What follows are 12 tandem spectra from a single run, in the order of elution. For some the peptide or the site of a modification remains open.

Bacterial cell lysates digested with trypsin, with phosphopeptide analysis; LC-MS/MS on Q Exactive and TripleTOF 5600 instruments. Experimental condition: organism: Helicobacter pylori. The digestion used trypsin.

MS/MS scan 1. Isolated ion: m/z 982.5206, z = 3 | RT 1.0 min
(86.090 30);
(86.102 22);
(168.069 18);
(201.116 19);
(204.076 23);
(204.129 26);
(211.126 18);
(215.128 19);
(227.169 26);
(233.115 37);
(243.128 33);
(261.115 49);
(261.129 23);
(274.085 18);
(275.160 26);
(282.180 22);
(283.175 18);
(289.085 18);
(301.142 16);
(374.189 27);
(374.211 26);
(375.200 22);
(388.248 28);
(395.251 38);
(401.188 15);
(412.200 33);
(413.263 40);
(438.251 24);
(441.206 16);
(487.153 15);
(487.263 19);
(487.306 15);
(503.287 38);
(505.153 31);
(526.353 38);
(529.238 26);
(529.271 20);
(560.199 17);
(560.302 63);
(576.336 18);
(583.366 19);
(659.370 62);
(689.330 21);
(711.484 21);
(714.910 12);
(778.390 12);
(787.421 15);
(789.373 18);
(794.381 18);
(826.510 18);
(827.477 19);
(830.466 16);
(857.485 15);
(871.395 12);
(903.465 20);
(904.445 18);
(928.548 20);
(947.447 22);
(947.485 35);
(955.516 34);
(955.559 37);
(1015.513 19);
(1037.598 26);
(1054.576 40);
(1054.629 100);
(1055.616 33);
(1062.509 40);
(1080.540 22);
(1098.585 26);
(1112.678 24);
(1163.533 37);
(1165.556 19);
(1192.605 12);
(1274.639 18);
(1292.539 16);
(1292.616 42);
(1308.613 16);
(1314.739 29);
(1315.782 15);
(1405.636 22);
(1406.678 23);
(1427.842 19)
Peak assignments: 388.25: y(3), 503.29: y(4), 560.30: y(5), 659.37: y(6), 787.42: y(7), 947.45: y(8), 1062.51: y(9), 1163.53: y(10), 1405.64: y(12), 526.35: b(5), 711.48: b(7), 826.51: b(8), 955.56: b(9), 1054.63: b(10), 576.34: b(11)²⁺, 1314.74: b(12), 1427.84: b(13), 282.18: b(3)-H2O, 1037.60: b(10)-NH3
Peptide call: VVTLIGKDEVPYLILETDC[+57.0215]QVGDIAK[+57.0215]
Match confidence: tentative, 45%
Competing matches: VVTLIGKDEVPYLILETDC[+57.0215]QVGD[+57.0215]IAK [doubtful, 25%]; something unlisted [doubtful, 30%]
Neutral mass: 2944.540 Da

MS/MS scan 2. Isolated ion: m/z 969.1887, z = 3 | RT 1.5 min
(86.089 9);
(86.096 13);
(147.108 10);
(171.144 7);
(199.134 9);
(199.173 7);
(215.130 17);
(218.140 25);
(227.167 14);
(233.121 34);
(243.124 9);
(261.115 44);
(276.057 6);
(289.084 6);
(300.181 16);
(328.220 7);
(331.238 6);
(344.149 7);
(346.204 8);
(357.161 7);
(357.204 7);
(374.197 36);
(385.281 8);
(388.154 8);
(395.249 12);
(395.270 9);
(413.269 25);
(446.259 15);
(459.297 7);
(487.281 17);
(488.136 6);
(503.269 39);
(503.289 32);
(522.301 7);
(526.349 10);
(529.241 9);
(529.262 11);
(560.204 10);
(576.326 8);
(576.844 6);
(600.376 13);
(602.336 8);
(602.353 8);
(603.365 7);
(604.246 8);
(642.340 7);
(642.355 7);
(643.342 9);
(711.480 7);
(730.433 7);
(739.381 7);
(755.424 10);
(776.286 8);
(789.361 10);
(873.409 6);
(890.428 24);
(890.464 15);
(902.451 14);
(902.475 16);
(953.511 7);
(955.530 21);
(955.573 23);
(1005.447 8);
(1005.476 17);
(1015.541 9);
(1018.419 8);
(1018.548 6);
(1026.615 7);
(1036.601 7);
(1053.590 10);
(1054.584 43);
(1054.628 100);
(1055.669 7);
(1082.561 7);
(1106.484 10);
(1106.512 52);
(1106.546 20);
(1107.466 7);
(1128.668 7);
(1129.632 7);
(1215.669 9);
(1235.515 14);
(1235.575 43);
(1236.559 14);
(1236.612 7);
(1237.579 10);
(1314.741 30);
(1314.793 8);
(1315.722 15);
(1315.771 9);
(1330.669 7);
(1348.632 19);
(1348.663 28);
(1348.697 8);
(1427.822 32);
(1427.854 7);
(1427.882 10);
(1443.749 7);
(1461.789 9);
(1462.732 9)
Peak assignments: 331.24: y(3), 446.26: y(4), 503.29: y(5), 602.35: y(6), 890.43: y(8), 1005.48: y(9), 1106.51: y(10), 1235.58: y(11), 1348.63: y(12), 873.41: y(8)-NH3, 86.10: imm L/I
Peptide call: VITLIGKDEVPYLILETDC[+57.0215]QVGDIAK picked at isotope +3
Match confidence: leaning, 80%
Competing matches: something unlisted [doubtful, 20%]
Neutral mass: 2904.544 Da (M+3 peak)

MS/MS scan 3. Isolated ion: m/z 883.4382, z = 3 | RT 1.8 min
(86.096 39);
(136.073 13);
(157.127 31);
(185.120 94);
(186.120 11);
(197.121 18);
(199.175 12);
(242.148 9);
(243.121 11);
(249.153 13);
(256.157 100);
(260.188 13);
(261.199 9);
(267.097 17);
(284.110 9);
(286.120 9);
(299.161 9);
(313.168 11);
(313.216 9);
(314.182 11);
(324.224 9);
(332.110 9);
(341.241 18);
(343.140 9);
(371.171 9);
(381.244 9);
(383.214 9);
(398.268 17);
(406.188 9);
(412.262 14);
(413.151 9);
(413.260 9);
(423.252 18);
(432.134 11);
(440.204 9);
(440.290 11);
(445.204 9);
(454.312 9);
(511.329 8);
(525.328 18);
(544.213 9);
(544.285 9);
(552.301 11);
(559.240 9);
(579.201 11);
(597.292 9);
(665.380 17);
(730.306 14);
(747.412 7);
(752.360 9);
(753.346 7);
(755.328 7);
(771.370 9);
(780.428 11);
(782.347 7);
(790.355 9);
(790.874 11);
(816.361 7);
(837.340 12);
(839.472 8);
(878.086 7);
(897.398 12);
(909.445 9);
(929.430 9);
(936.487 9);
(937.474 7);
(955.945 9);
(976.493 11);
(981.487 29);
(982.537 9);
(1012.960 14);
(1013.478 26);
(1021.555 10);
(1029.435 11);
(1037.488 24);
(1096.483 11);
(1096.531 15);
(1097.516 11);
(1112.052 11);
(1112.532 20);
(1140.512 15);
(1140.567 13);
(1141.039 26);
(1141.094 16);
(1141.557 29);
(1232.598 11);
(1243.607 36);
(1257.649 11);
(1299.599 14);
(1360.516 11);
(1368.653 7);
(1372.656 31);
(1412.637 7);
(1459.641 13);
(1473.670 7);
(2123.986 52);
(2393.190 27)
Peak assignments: 423.25: y(3), 552.30: y(4), 665.38: y(5), 780.43: y(6), 981.49: y(8), 1096.53: y(9), 1243.61: y(10), 790.87: y(13)²⁺, 1012.96: y(17)²⁺, 2123.99: y(18), 2393.19: y(21), 1232.60: y(22)²⁺, 782.35: y(13)-NH3²⁺, 332.11: internal DSE, 432.13: internal N[+0.9840]SND, 86.10: imm L/I, 136.07: imm Y
Peptide call: LAALGVVDSEIAHEFN[+0.9840]SNDLEYLK
Match confidence: confident, 98%
Species: Helicobacter pylori; Neutral mass: 2647.293 Da; Residues whose order the peaks leave open: L1-A2, L4-V6, D8-I11, A12-E14, S17-N18, Y22-K24

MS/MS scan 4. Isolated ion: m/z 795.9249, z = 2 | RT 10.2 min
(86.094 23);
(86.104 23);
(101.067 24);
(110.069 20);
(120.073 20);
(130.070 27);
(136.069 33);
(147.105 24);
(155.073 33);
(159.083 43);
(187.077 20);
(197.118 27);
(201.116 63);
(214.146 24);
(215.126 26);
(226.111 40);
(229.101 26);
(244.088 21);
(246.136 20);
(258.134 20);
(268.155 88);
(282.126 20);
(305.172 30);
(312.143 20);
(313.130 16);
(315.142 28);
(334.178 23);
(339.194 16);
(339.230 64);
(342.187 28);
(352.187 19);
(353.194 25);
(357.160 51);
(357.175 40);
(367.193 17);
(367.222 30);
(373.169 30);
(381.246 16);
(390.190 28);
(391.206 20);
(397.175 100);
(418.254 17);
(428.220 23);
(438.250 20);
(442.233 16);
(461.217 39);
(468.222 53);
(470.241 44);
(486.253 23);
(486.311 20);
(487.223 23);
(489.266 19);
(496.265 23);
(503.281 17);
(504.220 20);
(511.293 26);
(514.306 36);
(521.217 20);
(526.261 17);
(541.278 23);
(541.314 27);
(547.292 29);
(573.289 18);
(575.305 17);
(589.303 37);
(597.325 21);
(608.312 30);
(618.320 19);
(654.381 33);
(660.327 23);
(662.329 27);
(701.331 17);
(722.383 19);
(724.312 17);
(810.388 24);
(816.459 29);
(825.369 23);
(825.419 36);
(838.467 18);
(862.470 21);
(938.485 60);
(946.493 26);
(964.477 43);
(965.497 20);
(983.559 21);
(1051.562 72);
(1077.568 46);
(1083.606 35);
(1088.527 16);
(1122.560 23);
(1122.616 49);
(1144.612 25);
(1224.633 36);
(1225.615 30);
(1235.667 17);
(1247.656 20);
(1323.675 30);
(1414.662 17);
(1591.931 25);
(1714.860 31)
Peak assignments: 608.31: y(5), 964.48: y(8), 1077.57: y(9), 1224.63: y(10), 514.31: b(5), 983.56: b(9), 373.17: y(3)-NH3, 486.31: a(5)
Peptide call: PGLVFIENIFANEK
Match confidence: tentative, 60%
Competing matches: something unlisted [tentative, 40%]
Neutral mass: 1589.835 Da

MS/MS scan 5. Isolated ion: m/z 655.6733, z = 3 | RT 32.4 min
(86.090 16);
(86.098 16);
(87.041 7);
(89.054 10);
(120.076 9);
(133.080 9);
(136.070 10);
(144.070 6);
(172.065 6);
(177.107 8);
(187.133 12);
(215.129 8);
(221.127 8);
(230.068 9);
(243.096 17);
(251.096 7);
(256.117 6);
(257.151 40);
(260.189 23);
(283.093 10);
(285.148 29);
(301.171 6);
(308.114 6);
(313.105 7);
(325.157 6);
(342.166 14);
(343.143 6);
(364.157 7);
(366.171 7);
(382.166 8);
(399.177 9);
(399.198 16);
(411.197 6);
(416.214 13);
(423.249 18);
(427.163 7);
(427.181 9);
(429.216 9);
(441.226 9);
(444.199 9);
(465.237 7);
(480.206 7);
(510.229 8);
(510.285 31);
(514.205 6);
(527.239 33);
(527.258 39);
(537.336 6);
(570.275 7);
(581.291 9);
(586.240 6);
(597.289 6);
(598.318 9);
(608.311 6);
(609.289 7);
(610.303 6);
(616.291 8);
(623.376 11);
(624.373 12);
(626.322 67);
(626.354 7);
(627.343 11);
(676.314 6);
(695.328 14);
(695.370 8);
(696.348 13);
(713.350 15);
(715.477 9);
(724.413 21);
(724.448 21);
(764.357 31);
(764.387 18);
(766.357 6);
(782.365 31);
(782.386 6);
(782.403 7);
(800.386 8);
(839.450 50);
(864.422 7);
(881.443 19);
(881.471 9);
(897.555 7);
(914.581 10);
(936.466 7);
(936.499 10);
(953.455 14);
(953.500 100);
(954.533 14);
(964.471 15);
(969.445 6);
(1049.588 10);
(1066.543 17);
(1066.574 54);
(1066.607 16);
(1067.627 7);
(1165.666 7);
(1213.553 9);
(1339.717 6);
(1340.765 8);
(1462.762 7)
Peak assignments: 510.29: y(4), 623.38: y(5), 724.41: y(6), 839.45: y(7), 953.50: y(8), 1066.57: y(9), 1165.67: y(10), 1339.72: y(12), 399.20: b(3), 527.26: b(4), 626.32: b(5), 713.35: b(6), 800.39: b(7), 936.47: y(8)-NH3, 382.17: b(3)-NH3, 510.23: b(4)-NH3, 608.31: b(5)-H2O, 609.29: b(5)-NH3, 782.39: b(7)-H2O, 881.44: b(8)-H2O, 465.24: internal TISY, 86.10: imm L/I
Peptide call: [+57.0215]-NLNQVSSVINDTISYLK
Match confidence: leaning, 70%
Competing matches: something unlisted [doubtful, 30%]
Neutral mass: 1963.998 Da

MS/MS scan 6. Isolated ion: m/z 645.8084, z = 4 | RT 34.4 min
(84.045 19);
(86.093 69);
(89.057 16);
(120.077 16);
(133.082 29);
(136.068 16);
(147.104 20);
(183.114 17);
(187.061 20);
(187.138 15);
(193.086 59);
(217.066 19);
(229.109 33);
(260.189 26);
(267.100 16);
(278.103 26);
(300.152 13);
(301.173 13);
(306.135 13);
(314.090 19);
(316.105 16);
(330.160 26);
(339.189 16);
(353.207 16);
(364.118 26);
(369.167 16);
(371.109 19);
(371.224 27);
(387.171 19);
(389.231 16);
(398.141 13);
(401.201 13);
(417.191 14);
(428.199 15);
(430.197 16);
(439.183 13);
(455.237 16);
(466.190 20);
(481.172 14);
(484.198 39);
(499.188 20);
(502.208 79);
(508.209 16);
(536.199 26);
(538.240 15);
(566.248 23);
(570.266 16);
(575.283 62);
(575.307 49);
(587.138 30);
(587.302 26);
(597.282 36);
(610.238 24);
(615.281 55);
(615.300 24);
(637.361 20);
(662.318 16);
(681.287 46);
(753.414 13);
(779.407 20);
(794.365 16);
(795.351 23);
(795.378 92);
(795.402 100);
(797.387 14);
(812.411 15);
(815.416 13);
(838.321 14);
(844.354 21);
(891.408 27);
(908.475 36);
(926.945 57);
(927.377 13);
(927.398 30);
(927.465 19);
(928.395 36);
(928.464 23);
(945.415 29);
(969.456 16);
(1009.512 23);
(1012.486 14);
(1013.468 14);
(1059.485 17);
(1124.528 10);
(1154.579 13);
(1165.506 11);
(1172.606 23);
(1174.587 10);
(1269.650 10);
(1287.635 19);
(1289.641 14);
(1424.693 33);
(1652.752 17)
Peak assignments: 575.31: y(4), 795.38: y(6), 908.48: y(7), 1009.51: y(8), 1172.61: y(9), 1287.64: y(10), 1424.69: y(11), 1652.75: y(13), 891.41: y(14)²⁺, 926.95: y(15)²⁺, 502.21: b(5), 615.30: b(6), 928.46: b(9), 371.22: y(3)-H2O, 1154.58: y(9)-H2O, 484.20: b(5)-H2O, 597.28: b(6)-H2O, 587.30: a(6), 536.20: internal YGE[+57.0215]E, 84.05: imm E-H2O
Peptide call: LGDTDLIAEVEHDYTIYGE[+57.0215]ELK
Match confidence: doubtful, 25%
Competing matches: LGDTDLIAEVEHDYTIYGEELK[+57.0215] [doubtful, 15%]; LGDTDLIAEVEHDYTIYGEE[+57.0215]LK [doubtful, 15%]; something unlisted [tentative, 45%]
Neutral mass: 2579.204 Da

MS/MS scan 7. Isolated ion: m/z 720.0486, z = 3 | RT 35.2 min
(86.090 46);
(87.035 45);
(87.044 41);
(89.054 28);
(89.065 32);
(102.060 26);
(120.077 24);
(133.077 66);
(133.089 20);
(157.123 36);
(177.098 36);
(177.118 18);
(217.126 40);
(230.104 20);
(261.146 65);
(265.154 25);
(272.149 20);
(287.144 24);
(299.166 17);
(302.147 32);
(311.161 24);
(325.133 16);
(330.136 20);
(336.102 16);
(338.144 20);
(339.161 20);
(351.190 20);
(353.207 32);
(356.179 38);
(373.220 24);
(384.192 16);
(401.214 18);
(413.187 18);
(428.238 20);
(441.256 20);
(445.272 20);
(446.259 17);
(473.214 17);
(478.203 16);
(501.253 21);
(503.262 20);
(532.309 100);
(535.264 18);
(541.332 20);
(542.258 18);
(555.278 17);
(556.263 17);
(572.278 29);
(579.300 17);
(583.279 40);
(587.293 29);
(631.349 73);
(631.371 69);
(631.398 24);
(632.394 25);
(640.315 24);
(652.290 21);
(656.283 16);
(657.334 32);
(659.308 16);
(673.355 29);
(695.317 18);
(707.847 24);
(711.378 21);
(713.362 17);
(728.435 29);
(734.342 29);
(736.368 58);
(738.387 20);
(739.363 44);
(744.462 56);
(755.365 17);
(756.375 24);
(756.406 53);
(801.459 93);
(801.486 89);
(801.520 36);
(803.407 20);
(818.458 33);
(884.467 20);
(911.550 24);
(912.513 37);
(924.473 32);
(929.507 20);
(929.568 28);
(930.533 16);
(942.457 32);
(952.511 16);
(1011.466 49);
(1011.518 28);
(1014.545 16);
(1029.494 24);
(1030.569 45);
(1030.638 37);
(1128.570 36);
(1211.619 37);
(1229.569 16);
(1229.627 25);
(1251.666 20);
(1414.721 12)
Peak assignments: 445.27: y(4), 532.31: y(5), 631.37: y(6), 744.46: y(7), 801.49: y(8), 1030.57: y(10), 657.33: b(7), 756.41: b(8), 942.46: b(10), 1029.49: b(11), 1128.57: b(12), 1229.63: b(13), 1414.72: b(15), 912.51: y(9)-NH3, 339.16: b(4)-NH3, 583.28: b(6)-NH3, 640.32: b(7)-NH3, 738.39: b(8)-H2O, 739.36: b(8)-NH3, 924.47: b(10)-H2O, 1211.62: b(13)-H2O
Peptide call: AIGNPFGVGESVTQGIVSALNK
Match confidence: confident, 99%
Neutral mass: 2157.124 Da; Residues whose order the peaks leave open: A1-G7, G9-E10, A19-K22

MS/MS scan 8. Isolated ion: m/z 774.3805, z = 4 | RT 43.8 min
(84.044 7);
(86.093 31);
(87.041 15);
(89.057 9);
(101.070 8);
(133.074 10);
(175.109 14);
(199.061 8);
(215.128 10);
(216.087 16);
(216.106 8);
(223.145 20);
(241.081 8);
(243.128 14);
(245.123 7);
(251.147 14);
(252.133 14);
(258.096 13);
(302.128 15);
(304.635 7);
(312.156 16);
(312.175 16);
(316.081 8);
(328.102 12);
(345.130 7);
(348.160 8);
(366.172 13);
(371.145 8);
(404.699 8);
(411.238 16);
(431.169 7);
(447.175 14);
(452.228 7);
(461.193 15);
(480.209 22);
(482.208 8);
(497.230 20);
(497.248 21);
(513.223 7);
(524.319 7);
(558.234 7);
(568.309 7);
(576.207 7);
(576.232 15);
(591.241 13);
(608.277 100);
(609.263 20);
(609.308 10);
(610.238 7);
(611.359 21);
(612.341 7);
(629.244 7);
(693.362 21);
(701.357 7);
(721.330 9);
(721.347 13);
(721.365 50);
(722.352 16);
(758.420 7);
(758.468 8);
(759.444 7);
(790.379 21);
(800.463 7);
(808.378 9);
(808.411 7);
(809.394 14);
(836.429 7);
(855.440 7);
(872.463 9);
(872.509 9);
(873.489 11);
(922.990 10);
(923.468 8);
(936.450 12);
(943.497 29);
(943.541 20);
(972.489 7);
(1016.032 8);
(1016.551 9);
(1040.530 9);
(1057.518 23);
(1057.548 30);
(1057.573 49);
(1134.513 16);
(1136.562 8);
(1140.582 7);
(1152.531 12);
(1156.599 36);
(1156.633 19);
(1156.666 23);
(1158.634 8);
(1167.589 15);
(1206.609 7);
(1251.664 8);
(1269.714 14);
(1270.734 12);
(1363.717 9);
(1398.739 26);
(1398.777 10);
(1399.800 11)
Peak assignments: nothing assigned
Peptide call: unidentified
Neutral mass: 3093.493 Da

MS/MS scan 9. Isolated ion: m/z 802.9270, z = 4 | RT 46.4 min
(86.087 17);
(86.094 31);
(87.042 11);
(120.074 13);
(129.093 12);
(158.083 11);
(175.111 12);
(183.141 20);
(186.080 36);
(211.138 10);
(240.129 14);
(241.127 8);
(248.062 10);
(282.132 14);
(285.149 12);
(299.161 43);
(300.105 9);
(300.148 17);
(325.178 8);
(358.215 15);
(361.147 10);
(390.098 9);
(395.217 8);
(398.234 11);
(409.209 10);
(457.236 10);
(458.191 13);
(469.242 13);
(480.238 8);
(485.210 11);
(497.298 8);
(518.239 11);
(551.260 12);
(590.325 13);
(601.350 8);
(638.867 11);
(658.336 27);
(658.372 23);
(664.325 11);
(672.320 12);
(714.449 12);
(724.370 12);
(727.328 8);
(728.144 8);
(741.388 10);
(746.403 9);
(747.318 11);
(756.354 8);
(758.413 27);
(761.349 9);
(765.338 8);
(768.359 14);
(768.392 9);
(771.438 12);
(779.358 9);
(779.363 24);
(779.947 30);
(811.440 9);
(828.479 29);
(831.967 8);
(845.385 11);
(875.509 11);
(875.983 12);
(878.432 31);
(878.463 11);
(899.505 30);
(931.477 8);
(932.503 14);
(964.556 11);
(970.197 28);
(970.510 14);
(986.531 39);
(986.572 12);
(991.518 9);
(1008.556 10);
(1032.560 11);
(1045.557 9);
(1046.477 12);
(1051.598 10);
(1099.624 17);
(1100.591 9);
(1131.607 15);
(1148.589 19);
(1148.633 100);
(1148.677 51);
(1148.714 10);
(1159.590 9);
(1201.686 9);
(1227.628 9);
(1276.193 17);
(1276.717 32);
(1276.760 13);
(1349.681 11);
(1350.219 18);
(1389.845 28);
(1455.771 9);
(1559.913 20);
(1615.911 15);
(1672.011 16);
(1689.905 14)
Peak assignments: 964.56: y(8), 1051.60: y(9), 1148.63: y(10), 1276.72: y(11), 638.87: y(11)²⁺, 1389.85: y(12), 831.97: y(14)²⁺, 1276.19: y(22)²⁺, 1349.68: y(23)²⁺, 970.20: y(25)³⁺, 1046.48: b(9), 1131.61: y(10)-NH3, 358.22: internal PLF, 518.24: internal PLFC[+57.0215], 86.09: imm L/I
Peptide call: N[+0.9840]ALPLFC[+57.0215]NDVSLLSC[+57.0215]ILKPSQSYGILKR picked at isotope +1
Match confidence: tentative, 55%
Competing matches: NALPLFC[+57.0215]NDVSLLSC[+57.0215]ILKPSQSYGILKR picked at isotope +2 [doubtful, 20%]; something unlisted [doubtful, 25%]
Neutral mass: 3207.679 Da (M+1 peak)

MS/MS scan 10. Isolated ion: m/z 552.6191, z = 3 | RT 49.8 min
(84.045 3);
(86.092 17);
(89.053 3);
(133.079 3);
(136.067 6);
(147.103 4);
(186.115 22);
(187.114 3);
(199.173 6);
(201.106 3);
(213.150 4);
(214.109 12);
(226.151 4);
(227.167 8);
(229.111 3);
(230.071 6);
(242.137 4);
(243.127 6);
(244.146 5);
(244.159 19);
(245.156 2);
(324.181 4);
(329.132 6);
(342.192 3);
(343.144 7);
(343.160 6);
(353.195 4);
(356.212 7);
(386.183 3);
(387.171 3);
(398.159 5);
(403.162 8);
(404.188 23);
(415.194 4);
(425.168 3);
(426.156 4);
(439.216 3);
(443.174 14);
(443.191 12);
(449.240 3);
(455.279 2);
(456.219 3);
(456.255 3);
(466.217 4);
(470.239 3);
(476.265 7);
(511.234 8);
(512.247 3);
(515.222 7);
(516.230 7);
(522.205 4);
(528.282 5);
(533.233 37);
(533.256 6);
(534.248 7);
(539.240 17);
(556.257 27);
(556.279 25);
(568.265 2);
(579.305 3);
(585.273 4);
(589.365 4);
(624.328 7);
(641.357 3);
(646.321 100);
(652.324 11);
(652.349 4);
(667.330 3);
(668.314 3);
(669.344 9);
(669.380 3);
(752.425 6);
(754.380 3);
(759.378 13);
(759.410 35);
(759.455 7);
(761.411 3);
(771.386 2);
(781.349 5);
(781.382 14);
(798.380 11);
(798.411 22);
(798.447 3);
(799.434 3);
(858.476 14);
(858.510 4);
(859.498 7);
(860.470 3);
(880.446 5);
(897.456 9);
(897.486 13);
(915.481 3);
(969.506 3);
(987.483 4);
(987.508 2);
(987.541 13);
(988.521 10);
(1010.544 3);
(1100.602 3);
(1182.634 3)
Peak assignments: 533.23: y(4), 646.32: y(5), 759.41: y(6), 858.48: y(7), 987.51: y(8), 1100.60: y(9), 443.19: b(4), 556.28: b(5), 669.34: b(6), 798.41: b(7), 897.46: b(8), 1010.54: b(9), 386.18: y(3)-H2O, 387.17: y(3)-NH3, 515.22: y(4)-H2O, 969.51: y(8)-H2O, 426.16: b(4)-NH3, 539.24: b(5)-NH3, 652.32: b(6)-NH3, 781.38: b(7)-NH3, 880.45: b(8)-NH3, 415.19: a(4), 641.36: a(6), 343.16: internal DNL, 403.16: internal LEC[+57.0215], 84.05: imm E-H2O
Peptide call: [+57.0215]-GVDNLLEVLLEC[+57.0215]PK
Match confidence: leaning, 65%
Competing matches: GVD[+57.0215]NLLEVLLEC[+57.0215]PK [doubtful, 5%]; something unlisted [doubtful, 30%]
Neutral mass: 1654.835 Da

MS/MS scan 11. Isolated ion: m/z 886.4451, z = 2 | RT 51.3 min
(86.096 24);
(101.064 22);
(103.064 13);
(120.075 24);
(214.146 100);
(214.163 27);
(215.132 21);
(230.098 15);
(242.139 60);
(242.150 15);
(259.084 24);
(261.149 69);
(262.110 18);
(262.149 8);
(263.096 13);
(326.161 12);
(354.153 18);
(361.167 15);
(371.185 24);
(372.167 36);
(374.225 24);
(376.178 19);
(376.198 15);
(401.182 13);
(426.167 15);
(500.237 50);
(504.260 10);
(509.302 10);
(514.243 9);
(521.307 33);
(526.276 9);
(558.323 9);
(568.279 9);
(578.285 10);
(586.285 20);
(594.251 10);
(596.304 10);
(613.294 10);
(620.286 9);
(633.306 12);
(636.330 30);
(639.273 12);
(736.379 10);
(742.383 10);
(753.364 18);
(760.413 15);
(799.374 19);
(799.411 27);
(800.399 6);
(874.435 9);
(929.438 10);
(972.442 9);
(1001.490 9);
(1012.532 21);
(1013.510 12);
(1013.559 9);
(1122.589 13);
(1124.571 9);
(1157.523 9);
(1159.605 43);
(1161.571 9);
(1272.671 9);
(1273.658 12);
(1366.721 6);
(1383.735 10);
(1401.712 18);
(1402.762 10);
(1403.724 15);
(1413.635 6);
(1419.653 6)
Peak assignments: 521.31: y(4), 636.33: y(5), 799.41: y(6), 1272.67: y(10), 1401.71: y(11), 242.15: b(2), 371.19: b(3), 500.24: b(4), 874.44: b(7), 742.38: b(6)-H2O, 86.10: imm L/I
Peptide call: [+57.0215]-ALEELFNVYDFLNK
Match confidence: leaning, 70%
Competing matches: something unlisted [doubtful, 30%]
Neutral mass: 1770.876 Da

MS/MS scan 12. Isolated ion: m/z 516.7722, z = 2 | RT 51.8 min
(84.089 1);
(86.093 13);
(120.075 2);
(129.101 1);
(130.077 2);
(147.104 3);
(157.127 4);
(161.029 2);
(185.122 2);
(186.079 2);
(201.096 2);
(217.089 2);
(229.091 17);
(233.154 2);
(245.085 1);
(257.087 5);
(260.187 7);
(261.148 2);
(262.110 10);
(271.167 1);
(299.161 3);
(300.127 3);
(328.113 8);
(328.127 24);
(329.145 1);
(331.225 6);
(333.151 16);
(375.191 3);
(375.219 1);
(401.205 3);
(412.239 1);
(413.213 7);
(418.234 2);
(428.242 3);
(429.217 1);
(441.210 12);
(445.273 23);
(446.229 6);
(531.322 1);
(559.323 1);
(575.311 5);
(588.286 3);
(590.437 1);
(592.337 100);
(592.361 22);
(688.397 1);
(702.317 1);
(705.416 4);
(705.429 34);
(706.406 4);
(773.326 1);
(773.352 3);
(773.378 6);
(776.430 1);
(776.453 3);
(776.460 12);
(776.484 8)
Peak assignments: 331.23: y(3), 445.27: y(4), 592.34: y(5), 705.43: y(6), 776.46: y(7), 328.13: b(3), 441.21: b(4), 588.29: b(5), 702.32: b(6), 773.38: b(7), 129.10: y(1)-H2O, 428.24: y(4)-NH3, 575.31: y(5)-NH3, 688.40: y(6)-NH3, 333.15: internal FNA, 86.09: imm L/I
Peptide call: C[+39.9949]LALFNALK
Match confidence: leaning, 75%
Competing matches: something unlisted [doubtful, 25%]
Neutral mass: 1031.530 Da